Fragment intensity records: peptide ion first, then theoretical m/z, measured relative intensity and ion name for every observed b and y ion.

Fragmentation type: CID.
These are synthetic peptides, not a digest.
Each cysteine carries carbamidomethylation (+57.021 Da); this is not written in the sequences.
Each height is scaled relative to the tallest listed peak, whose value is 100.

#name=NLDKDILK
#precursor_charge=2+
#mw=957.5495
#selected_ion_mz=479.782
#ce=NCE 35
| m/z (Th) | Int. | Annotation |
| :--- | :--- | :--- |
| 147.113 | 1 | y1 |
| 260.197 | 1 | y2 |
| 366.219 | 2 | y6++ |
| 373.281 | 2 | y3 |
| 422.761 | 8 | y7++ |
| 471.256 | 100 | b4 |
| 488.308 | 1 | y4 |
| 586.283 | 2 | b5 |
| 699.367 | 1 | b6 |
| 731.430 | 2 | y6 |
| 812.451 | 4 | b7 |
//

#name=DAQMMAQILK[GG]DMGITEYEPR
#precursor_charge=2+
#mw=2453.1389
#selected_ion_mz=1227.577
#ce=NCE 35
| m/z (Th) | Int. | Annotation |
| :--- | :--- | :--- |
| 401.214 | 9 | y3 |
| 446.170 | 5 | b4 |
| 564.278 | 21 | y4 |
| 577.211 | 13 | b5 |
| 648.248 | 16 | b6 |
| 693.320 | 22 | y5 |
| 745.844 | 1 | b12++ |
| 774.354 | 3 | b13++ |
| 776.307 | 14 | b7 |
| 783.385 | 3 | y12++ |
| 794.368 | 100 | y6 |
| 889.391 | 44 | b8 |
| 907.452 | 19 | y7 |
| 939.475 | 10 | y15++ |
| 945.942 | 2 | b16++ |
| 964.473 | 75 | y8 |
| 1002.475 | 40 | b9 |
| 1004.995 | 7 | y16++ |
| 1027.473 | 1 | b17++ |
| 1070.515 | 6 | y17++ |
| 1091.995 | 2 | b18++ |
| 1095.514 | 48 | y9 |
| 1134.545 | 2 | y18++ |
| 1140.521 | 3 | b19++ |
| 1210.541 | 84 | y10 |
| 1244.613 | 6 | b10 |
| 1359.640 | 23 | b11 |
| 1452.679 | 70 | y11 |
| 1490.680 | 15 | b12 |
| 1547.702 | 10 | b13 |
| 1565.763 | 63 | y12 |
| 1660.786 | 24 | b14 |
| 1678.847 | 36 | y13 |
| 1761.833 | 10 | b15 |
| 1806.906 | 16 | y14 |
| 1877.943 | 19 | y15 |
| 1890.876 | 7 | b16 |
//

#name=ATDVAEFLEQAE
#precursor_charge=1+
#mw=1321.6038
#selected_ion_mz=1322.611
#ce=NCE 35
| m/z (Th) | Int. | Annotation |
| :--- | :--- | :--- |
| 587.267 | 2 | b6 |
| 589.283 | 3 | y5 |
| 734.336 | 6 | b7 |
| 736.351 | 4 | y6 |
| 847.420 | 17 | b8 |
| 936.431 | 2 | y8 |
| 976.462 | 30 | b9 |
| 1104.521 | 56 | b10 |
| 1175.558 | 100 | b11 |
| 1251.574 | 5 | y11 |
//

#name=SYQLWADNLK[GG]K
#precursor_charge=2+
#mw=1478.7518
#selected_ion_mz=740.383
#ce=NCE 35
| m/z (Th) | Int. | Annotation |
| :--- | :--- | :--- |
| 251.103 | 6 | b2 |
| 379.161 | 27 | b3 |
| 389.251 | 12 | y2 |
| 492.245 | 27 | b4 |
| 494.764 | 2 | y7++ |
| 502.335 | 8 | y3 |
| 551.306 | 2 | y8++ |
| 615.336 | 19 | y9++ |
| 616.378 | 33 | y4 |
| 667.330 | 2 | b10++ |
| 678.325 | 23 | b5 |
| 696.867 | 3 | y10++ |
| 731.405 | 38 | y5 |
| 749.362 | 8 | b6 |
| 802.442 | 100 | y6 |
| 864.389 | 8 | b7 |
| 978.432 | 2 | b8 |
| 988.521 | 100 | y7 |
| 1091.516 | 8 | b9 |
| 1101.605 | 40 | y8 |
| 1229.664 | 5 | y9 |
| 1333.654 | 18 | b10 |
//

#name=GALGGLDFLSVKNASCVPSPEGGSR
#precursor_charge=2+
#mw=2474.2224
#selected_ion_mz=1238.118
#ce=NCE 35
| m/z (Th) | Int. | Annotation |
| :--- | :--- | :--- |
| 376.194 | 9 | y4 |
| 469.277 | 2 | b6 |
| 505.237 | 1 | y5 |
| 584.304 | 4 | b7 |
| 602.289 | 12 | y6 |
| 672.370 | 2 | b14++ |
| 689.321 | 6 | y7 |
| 723.344 | 1 | y14++ |
| 731.372 | 5 | b8 |
| 772.878 | 2 | y15++ |
| 786.374 | 100 | y8 |
| 816.394 | 4 | y16++ |
| 844.456 | 6 | b9 |
| 845.435 | 2 | b17++ |
| 885.442 | 21 | y9 |
| 931.488 | 4 | b10 |
| 937.477 | 5 | b19++ |
| 946.470 | 39 | y18++ |
| 986.004 | 1 | b20++ |
| 1003.984 | 5 | y19++ |
| 1030.557 | 7 | b11 |
| 1045.473 | 12 | y10 |
| 1060.526 | 2 | y20++ |
| 1089.036 | 7 | y21++ |
| 1107.547 | 2 | b23++ |
| 1117.547 | 16 | y22++ |
| 1132.505 | 32 | y11 |
| 1151.063 | 1 | b24++ |
| 1158.652 | 3 | b12 |
| 1174.089 | 20 | y23++ |
| 1203.542 | 25 | y12 |
| 1209.608 | 3 | y24++ |
| 1272.695 | 5 | b13 |
| 1317.585 | 49 | y13 |
| 1343.732 | 11 | b14 |
| 1430.764 | 6 | b15 |
| 1445.680 | 48 | y14 |
| 1544.749 | 16 | y15 |
| 1590.794 | 4 | b16 |
| 1631.781 | 39 | y16 |
| 1689.863 | 25 | b17 |
| 1744.865 | 10 | y17 |
| 1786.916 | 2 | b18 |
| 1873.948 | 5 | b19 |
| 1891.933 | 8 | y18 |
//

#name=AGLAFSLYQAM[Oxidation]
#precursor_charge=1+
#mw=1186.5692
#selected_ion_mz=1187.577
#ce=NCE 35
| m/z (Th) | Int. | Annotation |
| :--- | :--- | :--- |
| 365.149 | 2 | y3 |
| 460.255 | 3 | b5 |
| 528.212 | 22 | y4 |
| 547.287 | 4 | b6 |
| 641.296 | 6 | y5 |
| 660.372 | 17 | b7 |
| 728.328 | 13 | y6 |
| 823.435 | 32 | b8 |
| 875.397 | 21 | y7 |
| 946.434 | 10 | y8 |
| 951.493 | 70 | b9 |
| 1022.531 | 100 | b10 |
| 1059.518 | 9 | y9 |
| 1116.539 | 2 | y10 |
//

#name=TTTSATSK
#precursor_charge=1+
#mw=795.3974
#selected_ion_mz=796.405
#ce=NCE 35
| m/z (Th) | Int. | Annotation |
| :--- | :--- | :--- |
| 234.145 | 7 | y2 |
| 335.193 | 76 | y3 |
| 391.182 | 11 | b4 |
| 406.230 | 34 | y4 |
| 462.219 | 14 | b5 |
| 493.262 | 59 | y5 |
| 563.267 | 14 | b6 |
| 594.309 | 100 | y6 |
| 650.299 | 22 | b7 |
| 695.357 | 15 | y7 |
//

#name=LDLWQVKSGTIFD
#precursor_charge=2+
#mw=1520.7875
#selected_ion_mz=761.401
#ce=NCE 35
| m/z (Th) | Int. | Annotation |
| :--- | :--- | :--- |
| 281.113 | 42 | y2 |
| 342.202 | 10 | b3 |
| 394.197 | 4 | y3 |
| 495.245 | 3 | y4 |
| 514.282 | 2 | b9++ |
| 528.282 | 29 | b4 |
| 552.266 | 13 | y5 |
| 564.806 | 5 | b10++ |
| 590.803 | 11 | y10++ |
| 621.348 | 15 | b11++ |
| 639.298 | 42 | y6 |
| 647.346 | 28 | y11++ |
| 656.340 | 36 | b5 |
| 694.882 | 48 | b12++ |
| 704.859 | 6 | y12++ |
| 767.393 | 37 | y7 |
| 866.462 | 89 | y8 |
| 883.504 | 15 | b7 |
| 970.536 | 11 | b8 |
| 994.520 | 65 | y9 |
| 1027.557 | 10 | b9 |
| 1128.605 | 25 | b10 |
| 1180.600 | 23 | y10 |
| 1241.689 | 100 | b11 |
| 1293.684 | 3 | y11 |
//

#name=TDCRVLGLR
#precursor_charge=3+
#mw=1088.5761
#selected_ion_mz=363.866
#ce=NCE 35
| m/z (Th) | Int. | Annotation |
| :--- | :--- | :--- |
| 173.116 | 2 | y3++ |
| 175.119 | 1 | y1 |
| 217.082 | 17 | b2 |
| 229.658 | 3 | y4++ |
| 267.110 | 2 | b4++ |
| 288.203 | 2 | y2 |
| 316.645 | 11 | b5++ |
| 345.224 | 44 | y3 |
| 357.243 | 4 | y6++ |
| 373.187 | 9 | b6++ |
| 437.258 | 100 | y7++ |
| 458.309 | 17 | y4 |
| 494.771 | 41 | y8++ |
| 533.214 | 2 | b4 |
| 557.377 | 1 | y5 |
| 632.282 | 5 | b5 |
//

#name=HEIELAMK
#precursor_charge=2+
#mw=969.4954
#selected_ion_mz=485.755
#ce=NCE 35
| m/z (Th) | Int. | Annotation |
| :--- | :--- | :--- |
| 147.113 | 6 | y1 |
| 267.109 | 40 | b2 |
| 278.153 | 13 | y2 |
| 349.190 | 7 | y3 |
| 380.193 | 7 | b3 |
| 462.274 | 22 | y4 |
| 509.235 | 13 | b4 |
| 591.317 | 14 | y5 |
| 622.320 | 12 | b5 |
| 693.357 | 50 | b6 |
| 704.401 | 100 | y6 |
| 824.397 | 29 | b7 |
| 833.444 | 66 | y7 |
//

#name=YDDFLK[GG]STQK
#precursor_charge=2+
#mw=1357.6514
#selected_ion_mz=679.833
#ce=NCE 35
| m/z (Th) | Int. | Annotation |
| :--- | :--- | :--- |
| 275.171 | 5 | y2 |
| 279.098 | 11 | b2 |
| 376.219 | 19 | y3 |
| 394.124 | 32 | b3 |
| 409.740 | 8 | y6++ |
| 463.251 | 91 | y4 |
| 483.274 | 5 | y7++ |
| 492.227 | 2 | b7++ |
| 541.193 | 58 | b4 |
| 542.751 | 1 | b8++ |
| 598.301 | 14 | y9++ |
| 606.780 | 1 | b9++ |
| 654.277 | 30 | b5 |
| 705.389 | 100 | y5 |
| 818.473 | 59 | y6 |
| 896.415 | 65 | b6 |
| 965.541 | 25 | y7 |
| 983.447 | 13 | b7 |
| 1080.568 | 18 | y8 |
| 1084.495 | 6 | b8 |
| 1195.595 | 5 | y9 |
| 1212.553 | 15 | b9 |
//

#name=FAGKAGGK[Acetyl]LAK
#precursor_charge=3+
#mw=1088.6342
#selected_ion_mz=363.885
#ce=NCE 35
| m/z (Th) | Int. | Annotation |
| :--- | :--- | :--- |
| 219.113 | 15 | b2 |
| 407.761 | 1 | y8++ |
| 436.753 | 100 | b9++ |
| 471.790 | 71 | y10++ |
| 615.382 | 2 | y6 |
| 686.420 | 6 | y7 |
//

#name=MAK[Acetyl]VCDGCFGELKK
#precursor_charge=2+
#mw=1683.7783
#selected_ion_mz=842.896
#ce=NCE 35
| m/z (Th) | Int. | Annotation |
| :--- | :--- | :--- |
| 275.208 | 3 | y2 |
| 373.190 | 97 | b3 |
| 388.292 | 9 | y3 |
| 469.742 | 1 | y8++ |
| 472.259 | 25 | b4 |
| 482.688 | 1 | b8++ |
| 517.334 | 4 | y4 |
| 527.255 | 1 | y9++ |
| 556.222 | 2 | b9++ |
| 574.356 | 15 | y5 |
| 584.733 | 4 | b10++ |
| 607.271 | 1 | y10++ |
| 632.289 | 6 | b5 |
| 656.805 | 6 | y11++ |
| 705.796 | 2 | b12++ |
| 721.424 | 15 | y6 |
| 741.858 | 75 | y12++ |
| 747.316 | 37 | b6 |
| 769.844 | 1 | b13++ |
| 777.376 | 31 | y13++ |
| 804.338 | 2 | b7 |
| 881.455 | 7 | y7 |
| 938.476 | 100 | y8 |
| 964.369 | 3 | b8 |
| 1053.503 | 31 | y9 |
| 1111.437 | 5 | b9 |
| 1168.458 | 4 | b10 |
| 1213.534 | 87 | y10 |
| 1297.501 | 12 | b11 |
| 1312.602 | 59 | y11 |
| 1410.585 | 11 | b12 |
| 1482.708 | 4 | y12 |
| 1538.680 | 5 | b13 |
//

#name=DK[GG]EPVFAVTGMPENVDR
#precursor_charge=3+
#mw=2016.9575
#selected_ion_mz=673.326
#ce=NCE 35
| m/z (Th) | Int. | Annotation |
| :--- | :--- | :--- |
| 244.111 | 3 | b3++ |
| 290.146 | 2 | y2 |
| 316.654 | 1 | y5++ |
| 358.172 | 3 | b2 |
| 365.180 | 17 | y6++ |
| 389.214 | 2 | y3 |
| 415.706 | 3 | b6++ |
| 430.700 | 6 | y7++ |
| 451.224 | 7 | b7++ |
| 459.211 | 3 | y8++ |
| 487.215 | 8 | b3 |
| 500.759 | 16 | b8++ |
| 503.257 | 4 | y4 |
| 509.735 | 9 | y9++ |
| 551.282 | 30 | b9++ |
| 559.269 | 10 | y10++ |
| 579.793 | 12 | b10++ |
| 584.267 | 2 | b4 |
| 594.788 | 4 | y11++ |
| 632.300 | 7 | y5 |
| 645.313 | 100 | b11++ |
| 683.336 | 4 | b5 |
| 693.840 | 2 | b12++ |
| 717.856 | 1 | y13++ |
| 729.353 | 72 | y6 |
| 758.361 | 7 | b13++ |
| 766.382 | 4 | y14++ |
| 815.383 | 7 | b14++ |
| 830.404 | 7 | b6 |
| 830.904 | 8 | y15++ |
| 860.393 | 18 | y7 |
| 864.917 | 6 | b15++ |
| 901.441 | 14 | b7 |
| 917.415 | 36 | y8 |
| 922.430 | 4 | b16++ |
| 951.973 | 3 | y16++ |
| 1000.510 | 6 | b8 |
| 1018.462 | 14 | y9 |
| 1101.557 | 2 | b9 |
| 1117.531 | 2 | y10 |
| 1158.579 | 3 | b10 |
| 1289.620 | 5 | b11 |
//